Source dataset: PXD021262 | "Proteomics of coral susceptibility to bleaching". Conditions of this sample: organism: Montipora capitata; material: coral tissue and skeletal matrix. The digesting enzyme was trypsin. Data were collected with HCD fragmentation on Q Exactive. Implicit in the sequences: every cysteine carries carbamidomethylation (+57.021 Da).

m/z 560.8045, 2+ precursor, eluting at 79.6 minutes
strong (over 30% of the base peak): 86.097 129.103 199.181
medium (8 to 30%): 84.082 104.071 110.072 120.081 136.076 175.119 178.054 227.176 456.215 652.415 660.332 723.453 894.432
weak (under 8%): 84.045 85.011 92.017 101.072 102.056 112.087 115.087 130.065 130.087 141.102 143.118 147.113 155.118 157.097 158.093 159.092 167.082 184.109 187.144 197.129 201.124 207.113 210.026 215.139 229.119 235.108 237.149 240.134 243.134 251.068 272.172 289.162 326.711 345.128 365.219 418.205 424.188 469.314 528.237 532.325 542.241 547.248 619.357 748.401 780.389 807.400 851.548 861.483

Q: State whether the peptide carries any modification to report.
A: No modification to report.

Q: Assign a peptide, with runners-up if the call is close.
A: LLSFLEENR
Assignment confidence: high

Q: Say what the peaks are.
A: y1 at 175.12 | y2 at 289.16 | y3 at 418.21 | y4 at 547.25 | y5 at 660.33 | y6 at 807.40 | y7 at 894.43 | b2 at 227.18 | y1-NH3 at 158.09 | a2 at 199.18 | internal LS at 201.12 | internal SF-CO at 207.11 | internal LE-CO at 215.14 | internal SF at 235.11 | internal LE at 243.13 | E-H2O immonium at 84.05 | L/I immonium at 86.10 | E immonium at 102.06 | R-NH3 immonium at 112.09 | F immonium at 120.08

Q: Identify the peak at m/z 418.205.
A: Peak m/z 418.205 -> y3: the last 3 residues (ENR), charge 1+.